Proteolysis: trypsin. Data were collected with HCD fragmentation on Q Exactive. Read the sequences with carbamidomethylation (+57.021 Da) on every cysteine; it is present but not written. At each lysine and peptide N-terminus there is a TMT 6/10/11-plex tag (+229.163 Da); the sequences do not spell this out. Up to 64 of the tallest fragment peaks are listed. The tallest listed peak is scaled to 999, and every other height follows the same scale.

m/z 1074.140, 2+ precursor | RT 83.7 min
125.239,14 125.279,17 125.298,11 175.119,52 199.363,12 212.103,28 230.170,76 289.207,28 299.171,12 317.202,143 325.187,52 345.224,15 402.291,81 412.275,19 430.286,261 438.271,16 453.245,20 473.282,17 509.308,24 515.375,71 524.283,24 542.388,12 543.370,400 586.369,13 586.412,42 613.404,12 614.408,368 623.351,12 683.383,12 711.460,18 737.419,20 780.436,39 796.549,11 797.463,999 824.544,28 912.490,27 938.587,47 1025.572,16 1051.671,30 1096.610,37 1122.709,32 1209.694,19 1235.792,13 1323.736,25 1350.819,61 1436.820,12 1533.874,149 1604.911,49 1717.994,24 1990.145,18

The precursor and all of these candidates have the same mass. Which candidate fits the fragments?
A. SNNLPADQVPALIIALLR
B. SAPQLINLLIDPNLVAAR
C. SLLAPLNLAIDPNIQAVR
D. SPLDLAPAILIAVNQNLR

C, peptide SLLAPLNLAIDPNIQAVR.

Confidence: 0.99
Matched peaks: {"y1": 175.119, "int PN": 212.103, "whole tag": 230.170, "a1": 289.207, "int NLA": 299.171, "b1": 317.202, "int PLN": 325.187, "y3": 345.224, "a2": 402.291, "b2-H2O": 412.275, "b2": 430.286, "int PLNL": 438.271, "int PNIQ": 453.245, "y4": 473.282, "int PLNLA": 509.308, "a3": 515.375, "int PNIQA": 524.283, "b3": 543.370, "y5": 586.369, "a4": 586.412, "b4": 614.408, "int PNIQAV": 623.351, "y6-NH3": 683.383, "b5": 711.460, "y7-NH3": 780.436, "a6": 796.549, "y7": 797.463, "b6": 824.544, "y8": 912.490, "b7": 938.587, "y9": 1025.572, "b8": 1051.671, "y10": 1096.610, "b9": 1122.709, "y11": 1209.694, "b10": 1235.792, "y12": 1323.736, "b11": 1350.819, "y13": 1436.820, "y14": 1533.874, "y15": 1604.911, "y16": 1717.994}